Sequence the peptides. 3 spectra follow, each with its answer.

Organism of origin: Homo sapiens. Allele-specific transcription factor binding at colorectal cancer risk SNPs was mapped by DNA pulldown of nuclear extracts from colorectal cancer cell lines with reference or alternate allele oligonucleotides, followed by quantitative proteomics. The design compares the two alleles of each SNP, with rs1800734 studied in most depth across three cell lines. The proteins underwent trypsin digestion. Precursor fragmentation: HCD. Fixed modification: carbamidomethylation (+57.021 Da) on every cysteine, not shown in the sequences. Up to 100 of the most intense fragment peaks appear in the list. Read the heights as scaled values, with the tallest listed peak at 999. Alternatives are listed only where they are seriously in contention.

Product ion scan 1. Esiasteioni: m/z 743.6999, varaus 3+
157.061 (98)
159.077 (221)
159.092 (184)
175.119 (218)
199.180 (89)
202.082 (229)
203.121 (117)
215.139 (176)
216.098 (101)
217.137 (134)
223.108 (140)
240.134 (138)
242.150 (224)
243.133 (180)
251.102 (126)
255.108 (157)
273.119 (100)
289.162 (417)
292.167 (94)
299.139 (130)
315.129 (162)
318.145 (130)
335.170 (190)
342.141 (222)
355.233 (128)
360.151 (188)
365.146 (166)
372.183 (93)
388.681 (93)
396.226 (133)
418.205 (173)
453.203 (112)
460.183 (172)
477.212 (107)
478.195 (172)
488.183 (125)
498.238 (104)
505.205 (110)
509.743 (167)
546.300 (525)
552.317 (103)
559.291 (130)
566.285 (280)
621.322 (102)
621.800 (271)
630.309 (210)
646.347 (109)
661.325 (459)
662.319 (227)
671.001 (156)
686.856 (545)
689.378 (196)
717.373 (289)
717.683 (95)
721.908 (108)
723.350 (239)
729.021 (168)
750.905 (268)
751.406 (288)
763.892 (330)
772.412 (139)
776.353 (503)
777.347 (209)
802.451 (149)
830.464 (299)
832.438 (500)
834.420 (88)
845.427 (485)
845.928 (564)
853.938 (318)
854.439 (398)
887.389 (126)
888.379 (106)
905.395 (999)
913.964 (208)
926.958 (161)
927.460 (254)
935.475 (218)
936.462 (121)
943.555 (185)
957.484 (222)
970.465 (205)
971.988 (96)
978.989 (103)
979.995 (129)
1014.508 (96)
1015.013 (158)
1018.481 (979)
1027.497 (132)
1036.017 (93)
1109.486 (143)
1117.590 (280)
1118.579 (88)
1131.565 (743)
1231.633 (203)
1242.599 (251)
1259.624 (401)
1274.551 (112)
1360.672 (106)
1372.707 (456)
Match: GTNSYYK(+43.01)LQLLEDDKENR
Reliability: 0.98
Protein's organism: Homo sapiens
Peak labels: 159.077 (b2) | 175.119 (y1) | 202.082 (NS internal) | 215.139 (LE-28 internal) | 216.098 (TN internal) | 223.108 (SY-28 internal) | 242.150 (LQ internal) | 243.133 (LE internal) | 251.102 (SY internal) | 255.108 (b3-18) | 273.119 (b3) | 289.162 (y2) | 335.170 (YK(+43.01) internal) | 342.141 (b4-18) | 355.233 (LQL internal) | 360.151 (b4) | 365.146 (NSY internal) | 388.681 (y6^2+) | 418.205 (y3) | 453.203 (y7^2+) | 498.238 (YYK(+43.01) internal) | 505.205 (b5-18) | 509.743 (y8^2+) | 546.300 (y4) | 566.285 (y9^2+) | 621.800 (y10-17^2+) | 630.309 (y10^2+) | 661.325 (y5) | 686.856 (y11^2+) | 763.892 (y12-17^2+) | 772.412 (y12^2+) | 776.353 (y6) | 845.427 (y13-17^2+) | 845.928 (y13-17^2+ isotope) | 853.938 (y13^2+) | 854.439 (y13^2+ isotope) | 887.389 (y7-18) | 905.395 (y7) | 926.958 (y14-17^2+) | 927.460 (y14-17^2+ isotope) | 935.475 (y14^2+) | 970.465 (b8) | 978.989 (y15^2+) | 1018.481 (y8) | 1027.497 (y16-17^2+) | 1036.017 (y16^2+) | 1131.565 (y9) | 1242.599 (y10-17) | 1259.624 (y10) | 1372.707 (y11)

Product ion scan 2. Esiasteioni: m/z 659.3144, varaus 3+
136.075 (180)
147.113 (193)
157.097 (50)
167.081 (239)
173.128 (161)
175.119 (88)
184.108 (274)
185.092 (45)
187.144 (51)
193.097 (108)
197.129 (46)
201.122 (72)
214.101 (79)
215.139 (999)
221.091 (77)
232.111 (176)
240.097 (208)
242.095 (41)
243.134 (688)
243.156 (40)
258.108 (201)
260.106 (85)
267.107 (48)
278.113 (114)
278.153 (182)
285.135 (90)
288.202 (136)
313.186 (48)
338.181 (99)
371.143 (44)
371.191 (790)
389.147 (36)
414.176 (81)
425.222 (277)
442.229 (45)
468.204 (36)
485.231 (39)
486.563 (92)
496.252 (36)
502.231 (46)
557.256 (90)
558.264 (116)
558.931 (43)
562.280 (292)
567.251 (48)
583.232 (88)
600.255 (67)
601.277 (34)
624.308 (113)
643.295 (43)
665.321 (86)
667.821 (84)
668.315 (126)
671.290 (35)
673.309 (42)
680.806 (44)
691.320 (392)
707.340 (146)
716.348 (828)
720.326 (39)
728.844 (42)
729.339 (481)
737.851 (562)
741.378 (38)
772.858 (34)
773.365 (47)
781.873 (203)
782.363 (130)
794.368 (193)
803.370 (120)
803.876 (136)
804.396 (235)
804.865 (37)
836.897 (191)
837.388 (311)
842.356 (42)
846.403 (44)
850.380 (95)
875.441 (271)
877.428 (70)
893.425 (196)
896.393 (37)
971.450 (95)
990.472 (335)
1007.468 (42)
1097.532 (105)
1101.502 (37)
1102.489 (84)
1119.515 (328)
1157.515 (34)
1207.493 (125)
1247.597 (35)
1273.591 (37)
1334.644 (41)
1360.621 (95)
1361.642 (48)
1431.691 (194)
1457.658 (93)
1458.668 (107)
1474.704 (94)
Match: (+43.01)-LEQMPSKEDAIEHFMK
Reliability: 0.98
Protein's organism: Homo sapiens
Peak labels: 147.113 (y1) | 157.097 (b1) | 278.153 (y2) | 313.186 (PSK internal) | 389.147 (EQM internal) | 414.176 (EHF internal) | 425.222 (y3) | 442.229 (PSKE internal) | 557.256 (PSKED internal) | 562.280 (y4) | 624.308 (y10^2+) | 667.821 (y11^2+) | 673.309 (y5-18) | 691.320 (y5) | 707.340 (y12-18^2+) | 716.348 (y12^2+) | 772.858 (y13-18^2+) | 773.365 (y13-17^2+) | 781.873 (y13^2+) | 804.396 (y6) | 836.897 (y14-18^2+) | 837.388 (y14-17^2+) | 875.441 (y7) | 990.472 (y8) | 1101.502 (b9) | 1102.489 (y9-17) | 1119.515 (y9) | 1247.597 (y10) | 1334.644 (y11) | 1431.691 (y12)

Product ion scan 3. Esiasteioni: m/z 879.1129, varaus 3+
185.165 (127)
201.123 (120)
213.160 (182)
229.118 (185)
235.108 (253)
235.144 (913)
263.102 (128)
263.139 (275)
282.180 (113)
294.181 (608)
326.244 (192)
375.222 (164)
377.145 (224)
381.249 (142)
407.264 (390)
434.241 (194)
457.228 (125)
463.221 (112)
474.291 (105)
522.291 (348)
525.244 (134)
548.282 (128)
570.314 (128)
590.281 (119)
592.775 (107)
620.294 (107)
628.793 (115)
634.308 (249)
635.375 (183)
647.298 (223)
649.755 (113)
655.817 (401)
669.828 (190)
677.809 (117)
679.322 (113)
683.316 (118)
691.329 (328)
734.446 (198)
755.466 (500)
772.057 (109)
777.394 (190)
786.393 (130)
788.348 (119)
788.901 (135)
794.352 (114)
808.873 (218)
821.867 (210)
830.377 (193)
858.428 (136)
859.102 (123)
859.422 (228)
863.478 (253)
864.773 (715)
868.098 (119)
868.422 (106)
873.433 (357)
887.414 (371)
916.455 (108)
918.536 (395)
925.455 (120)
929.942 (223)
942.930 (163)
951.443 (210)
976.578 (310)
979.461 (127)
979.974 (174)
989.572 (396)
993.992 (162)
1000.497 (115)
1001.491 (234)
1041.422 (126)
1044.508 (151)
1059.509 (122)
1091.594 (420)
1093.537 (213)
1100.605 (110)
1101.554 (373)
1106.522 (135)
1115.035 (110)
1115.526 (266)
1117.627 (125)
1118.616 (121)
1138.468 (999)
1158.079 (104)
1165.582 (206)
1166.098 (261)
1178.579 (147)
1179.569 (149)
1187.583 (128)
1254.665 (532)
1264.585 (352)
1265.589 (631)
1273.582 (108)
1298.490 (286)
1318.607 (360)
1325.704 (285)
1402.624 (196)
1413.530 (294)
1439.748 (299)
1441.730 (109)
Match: (+43.01)-YVKNTHATTHNAYDLEVIDIFK
Reliability: 0.98
Protein's organism: Homo sapiens
Peak labels: 294.181 (y2) | 407.264 (y3) | 434.241 (b3) | 457.228 (DLEV internal) | 463.221 (AYDL internal) | 522.291 (y4) | 548.282 (b4) | 590.281 (b10-17^2+) | 635.375 (y5) | 647.298 (b11-17^2+) | 655.817 (b11^2+) | 691.329 (b12^2+) | 734.446 (y6) | 777.394 (y20^3+) | 786.393 (b6) | 788.901 (y13^2+) | 821.867 (b14-17^2+) | 830.377 (b14^2+) | 863.478 (y7) | 873.433 (precursor-17^3+) | 916.455 (y16-18^2+) | 925.455 (y16^2+) | 942.930 (b16-17^2+) | 951.443 (b16^2+) | 976.578 (y8) | 993.992 (y17^2+) | 1044.508 (y18^2+) | 1059.509 (b9) | 1091.594 (y9) | 1101.554 (y19^2+) | 1106.522 (b19-17^2+) | 1115.035 (b19^2+) | 1165.582 (y20^2+) | 1178.579 (b10-18) | 1179.569 (b10-17) | 1254.665 (y10) | 1325.704 (y11) | 1439.748 (y12)